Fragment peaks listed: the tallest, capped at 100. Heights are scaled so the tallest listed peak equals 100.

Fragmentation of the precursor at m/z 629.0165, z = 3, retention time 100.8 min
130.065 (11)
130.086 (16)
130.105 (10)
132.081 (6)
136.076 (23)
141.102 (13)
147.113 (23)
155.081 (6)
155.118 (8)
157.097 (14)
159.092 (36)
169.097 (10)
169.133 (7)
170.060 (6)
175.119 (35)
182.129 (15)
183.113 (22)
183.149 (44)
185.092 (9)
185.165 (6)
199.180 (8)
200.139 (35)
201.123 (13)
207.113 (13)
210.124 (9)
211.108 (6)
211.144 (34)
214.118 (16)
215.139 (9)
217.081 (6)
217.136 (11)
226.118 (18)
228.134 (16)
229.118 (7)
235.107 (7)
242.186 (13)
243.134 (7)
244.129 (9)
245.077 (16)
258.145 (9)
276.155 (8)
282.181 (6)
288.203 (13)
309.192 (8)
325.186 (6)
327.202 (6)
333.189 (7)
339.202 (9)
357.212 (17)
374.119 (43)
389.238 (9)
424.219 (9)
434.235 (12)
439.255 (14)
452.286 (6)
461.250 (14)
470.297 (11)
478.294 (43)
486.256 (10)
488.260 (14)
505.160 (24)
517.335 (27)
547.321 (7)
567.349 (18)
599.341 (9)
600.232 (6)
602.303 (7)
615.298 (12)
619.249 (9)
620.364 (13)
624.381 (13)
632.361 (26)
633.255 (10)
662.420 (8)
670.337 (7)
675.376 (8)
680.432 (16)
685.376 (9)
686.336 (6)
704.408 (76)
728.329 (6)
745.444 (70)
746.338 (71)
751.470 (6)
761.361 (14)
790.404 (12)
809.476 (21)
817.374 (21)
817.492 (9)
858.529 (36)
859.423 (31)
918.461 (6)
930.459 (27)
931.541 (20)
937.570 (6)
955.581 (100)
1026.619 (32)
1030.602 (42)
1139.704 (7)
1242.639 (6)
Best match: LKDEEMIAPILDKLEK, 99%
Modified residues: none; Precursor error: -0.1 ppm; Bond coverage: 14 of 15; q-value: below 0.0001; Neutral mass: 1884.028 Da; Stretches of unproven order: L1-K2
Fragment assignments:
y8	955.58
b6	746.34
y6	745.44
int(DEE)	374.12
y8^2	478.29
y7	858.53
y9	1026.62
b7	859.42
b8	930.46
y4	517.34
y5	632.36
int(DEEM)	505.16
y1	147.11
int(PILDK)	567.35
b3	357.21
y1-NH3	130.09
int(PILDKL)	680.43
int(PILD)	439.26
b2	242.19
b5	615.30
int(ILDK)	470.30
b4	486.26
y3	389.24
y2-H2O	258.15
b3-H2O	339.20
y2	276.16
y10	1139.70
b6-H2O	728.33
y8-H2O	937.57
int(IAP)	282.18

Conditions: The origin of the sample is Dicentrarchus labrax. Conditions of this sample: material: liver; time: 85 days of feeding. Protease: trypsin. Mass spectrometer used: Q Exactive.